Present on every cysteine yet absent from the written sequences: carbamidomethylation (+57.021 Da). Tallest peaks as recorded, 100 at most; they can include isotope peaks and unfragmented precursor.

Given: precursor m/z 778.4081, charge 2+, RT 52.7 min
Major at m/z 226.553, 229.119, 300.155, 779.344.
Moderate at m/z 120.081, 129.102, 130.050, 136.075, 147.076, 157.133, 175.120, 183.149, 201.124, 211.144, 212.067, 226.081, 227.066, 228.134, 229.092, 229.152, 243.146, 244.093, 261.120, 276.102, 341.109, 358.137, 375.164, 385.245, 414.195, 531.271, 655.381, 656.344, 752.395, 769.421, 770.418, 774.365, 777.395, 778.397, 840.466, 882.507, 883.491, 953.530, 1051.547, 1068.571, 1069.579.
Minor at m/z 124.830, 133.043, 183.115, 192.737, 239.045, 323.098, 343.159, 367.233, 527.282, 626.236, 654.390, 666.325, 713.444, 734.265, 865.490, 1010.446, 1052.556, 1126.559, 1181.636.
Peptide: IDAINKNIADINNQ (prob. 99%)
Modified residues: none; Formula: C65H110N20O24; Calculated monoisotopic mass: 1554.8002 Da; Intensity explained: 47%; Bonds covered: 10 of 13; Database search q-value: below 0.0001; Source protein: S-layer protein (Ferpe_1923, H9UEM9); Location: 184-197; Organism: Fervidobacterium pennivorans; Neutral mass: 1554.802 Da; Specificity: one end was not made by the enzyme; Order taken from the database: I1-D2, I4-N5, A9-D10
Explained peaks: b2 = 229.119, b3 = 300.155, b7 = 769.421, y1 = 147.076, y2 = 261.120, b10 = 1068.571, b10 13C = 1069.579, y2-NH3 = 244.093, y3-NH3 = 358.137, a2 = 201.124, b8 = 882.507, y1-NH3 = 130.050, internal-NN = 229.092, b7 13C = 770.418, b6 = 655.381, internal-NK = 243.146, b7-NH3 = 752.395, y3 = 375.164, internal-IN = 228.134, b10-NH3 = 1051.547, internal-DIN = 343.159, y10-NH3 = 1126.559, b5 = 527.282, b10-NH3 13C = 1052.556

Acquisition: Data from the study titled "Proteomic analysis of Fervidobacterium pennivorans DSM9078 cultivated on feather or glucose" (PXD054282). The sample was prepared from Fervidobacterium pennivorans DSM 9078. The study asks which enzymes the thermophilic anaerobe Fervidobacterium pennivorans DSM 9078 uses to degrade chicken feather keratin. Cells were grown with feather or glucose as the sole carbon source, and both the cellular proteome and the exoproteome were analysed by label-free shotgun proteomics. Sample conditions: strain: DSM 9078; genome: CP003260. Digestion was done with trypsin. Analysis was carried out on Orbitrap Exploris 480.